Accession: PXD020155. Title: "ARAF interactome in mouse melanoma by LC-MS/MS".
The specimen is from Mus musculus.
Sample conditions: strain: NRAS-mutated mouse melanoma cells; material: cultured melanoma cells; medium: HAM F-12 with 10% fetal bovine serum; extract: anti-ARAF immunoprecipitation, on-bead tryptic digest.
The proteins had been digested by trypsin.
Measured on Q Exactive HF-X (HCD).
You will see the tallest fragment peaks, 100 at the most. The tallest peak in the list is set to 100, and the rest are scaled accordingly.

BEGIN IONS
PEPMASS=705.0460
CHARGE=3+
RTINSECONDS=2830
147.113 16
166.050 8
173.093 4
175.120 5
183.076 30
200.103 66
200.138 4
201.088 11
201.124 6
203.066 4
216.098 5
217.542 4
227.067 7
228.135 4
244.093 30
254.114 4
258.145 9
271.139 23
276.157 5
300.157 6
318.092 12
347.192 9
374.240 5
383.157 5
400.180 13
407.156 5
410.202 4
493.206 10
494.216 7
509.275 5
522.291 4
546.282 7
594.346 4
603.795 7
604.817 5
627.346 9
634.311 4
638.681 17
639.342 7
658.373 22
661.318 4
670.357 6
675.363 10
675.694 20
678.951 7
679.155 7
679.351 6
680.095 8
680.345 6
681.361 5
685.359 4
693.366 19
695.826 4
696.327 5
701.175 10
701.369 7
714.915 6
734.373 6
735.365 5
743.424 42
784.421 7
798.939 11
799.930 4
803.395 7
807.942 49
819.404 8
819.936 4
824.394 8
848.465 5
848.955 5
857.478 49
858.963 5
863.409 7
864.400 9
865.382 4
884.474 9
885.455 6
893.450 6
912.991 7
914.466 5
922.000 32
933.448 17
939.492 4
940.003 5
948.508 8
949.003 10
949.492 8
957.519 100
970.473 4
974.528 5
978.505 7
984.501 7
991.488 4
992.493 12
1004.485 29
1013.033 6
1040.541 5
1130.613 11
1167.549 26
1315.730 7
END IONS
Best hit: AQAEVEGLGKGVARLSAEAEK (0.99)
Modifications: none | Precursor error: -0.6 ppm | Matched intensity: 55% | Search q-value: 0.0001 | Observed mass: 2112.116 Da | Order not fixed by the main ion series: A1-Q2, G9-K10, A13-L15, S16-E18
Identified fragments:
957.519	y19 2+
200.103	b2
807.942	y16 2+
857.478	y17 2+
743.424	y15 2+
922.000	y18 2+
183.076	b2-NH3
271.139	b3
658.373	y13 2+
638.681	y19 3+
147.113	y1
400.180	b4
798.939	y16-H2O 2+
201.088	AE internal
1130.613	y11
675.363	b14-NH3 2+
949.003	y19-NH3 2+
258.145	y2-H2O
347.192	y3
948.508	y19-H2O 2+
912.991	y18-H2O 2+
1315.730	y13
300.157	AEV internal
714.915	y14 2+
1013.033	y20-NH3 2+
201.124	LS internal
276.157	y2
1040.541	b11
974.528	y9
383.157	b4-NH3
848.465	y17-H2O 2+
848.955	y17-NH3 2+
254.114	b3-NH3
228.135	GLG internal
634.311	y6
173.093	AE-CO internal